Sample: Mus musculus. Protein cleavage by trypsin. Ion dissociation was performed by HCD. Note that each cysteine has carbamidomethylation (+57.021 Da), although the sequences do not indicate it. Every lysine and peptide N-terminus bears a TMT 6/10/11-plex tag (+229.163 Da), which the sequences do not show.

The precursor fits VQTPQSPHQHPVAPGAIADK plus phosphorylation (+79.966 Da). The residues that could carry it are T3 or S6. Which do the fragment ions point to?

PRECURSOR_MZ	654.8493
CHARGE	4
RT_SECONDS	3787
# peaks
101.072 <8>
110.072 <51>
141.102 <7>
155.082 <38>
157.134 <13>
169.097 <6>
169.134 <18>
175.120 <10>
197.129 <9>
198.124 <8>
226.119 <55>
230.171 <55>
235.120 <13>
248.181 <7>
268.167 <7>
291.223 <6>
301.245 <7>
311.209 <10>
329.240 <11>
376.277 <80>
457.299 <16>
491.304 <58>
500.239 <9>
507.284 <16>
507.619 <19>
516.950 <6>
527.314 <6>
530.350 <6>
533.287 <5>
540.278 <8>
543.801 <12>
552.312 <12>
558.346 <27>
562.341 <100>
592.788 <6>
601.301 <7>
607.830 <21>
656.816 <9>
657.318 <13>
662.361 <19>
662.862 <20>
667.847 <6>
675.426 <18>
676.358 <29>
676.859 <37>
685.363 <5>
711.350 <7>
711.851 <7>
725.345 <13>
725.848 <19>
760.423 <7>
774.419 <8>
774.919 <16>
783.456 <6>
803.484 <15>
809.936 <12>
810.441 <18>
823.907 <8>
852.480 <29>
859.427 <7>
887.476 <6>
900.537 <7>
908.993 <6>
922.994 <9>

On the basis of b3 at 558.346 and b5 at 783.456, the site that fits is S6, not T3. The modification is assigned to S6: VQTPQS[Phospho]PHQHPVAPGAIADK.

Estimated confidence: 0.99
Matched peaks: {"562.341": "y3", "376.277": "y1", "491.304": "y2", "226.119": "PQ internal", "230.171": "tag ion", "110.072": "imm(H)", "155.082": "PG internal", "676.859": "b10-H3PO4^2 M+1", "676.358": "b10-H3PO4^2", "852.480": "b6-H3PO4", "558.346": "b3", "607.830": "b9-H3PO4^2", "725.848": "b10^2 M+1", "675.426": "y4", "810.441": "b13-H3PO4^2 M+1", "169.134": "PV-CO internal", "457.299": "b2", "803.484": "y6", "235.120": "PH internal", "725.345": "b10^2", "657.318": "b9^2 M+1", "543.801": "b8-H3PO4^2", "809.936": "b13-H3PO4^2", "329.240": "b1", "656.816": "b9^2", "500.239": "PHQH internal", "197.129": "PV internal", "101.072": "imm(Q)", "774.419": "b12-H3PO4^2", "198.124": "PQ-CO internal", "141.102": "AP-CO internal", "301.245": "a1", "268.167": "PVA internal", "900.537": "y7", "592.788": "b8^2", "169.097": "AP internal", "527.314": "y9-NH3^2", "783.456": "b5", "530.350": "a3"}